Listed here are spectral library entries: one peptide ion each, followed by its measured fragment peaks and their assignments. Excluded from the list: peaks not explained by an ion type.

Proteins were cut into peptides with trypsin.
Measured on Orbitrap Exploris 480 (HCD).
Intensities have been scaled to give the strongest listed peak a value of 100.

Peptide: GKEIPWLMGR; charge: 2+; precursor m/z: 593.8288
169.098 → 2 = b2-NH3
175.120 → 4 = y1
186.125 → 18 = b2
297.157 → 9 = b3-H2O
315.168 → 17 = b3
363.183 → 2 = y3
380.202 → 4 = y6²⁺
400.260 → 8 = a4
410.242 → 2 = b4-H2O
411.229 → 1 = b4-NH3
428.253 → 13 = b4
476.270 → 3 = y4
662.345 → 4 = y5
759.401 → 100 = y6
872.490 → 13 = y7
983.516 → 2 = y8-H2O
984.506 → 1 = y8-NH3
1001.531 → 18 = y8
P(correct): 0.99

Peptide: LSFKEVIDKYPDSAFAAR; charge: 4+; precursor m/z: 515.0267
120.082 → 89 = imm F
136.076 → 13 = imm Y
173.130 → 11 = a2
175.120 → 20 = y1
191.120 → 9 = internal AF-CO
201.125 → 11 = b2
213.088 → 11 = internal PD
219.115 → 9 = internal AF
229.131 → 6 = y2-NH3
232.636 → 19 = y4²⁺
244.131 → 6 = internal DK
246.157 → 23 = y2
276.173 → 8 = internal FK
300.121 → 8 = internal PDS
317.195 → 72 = y3
407.194 → 4 = internal DKY
417.713 → 12 = y8²⁺
464.264 → 100 = y4
476.290 → 8 = b4
520.277 → 8 = internal IDKY
535.302 → 15 = y5
605.331 → 14 = b5
620.799 → 6 = y11²⁺
622.339 → 17 = y6
676.404 → 5 = a6
704.400 → 20 = b6
718.379 → 8 = b12²⁺
726.884 → 5 = y13²⁺
737.367 → 6 = y7
752.892 → 8 = b13-H2O²⁺
761.899 → 5 = b13²⁺
791.405 → 7 = y14²⁺
816.409 → 6 = y8-H2O
834.416 → 44 = y8
932.518 → 7 = b8
997.481 → 7 = y9
1223.668 → 5 = b10
P(correct): 0.99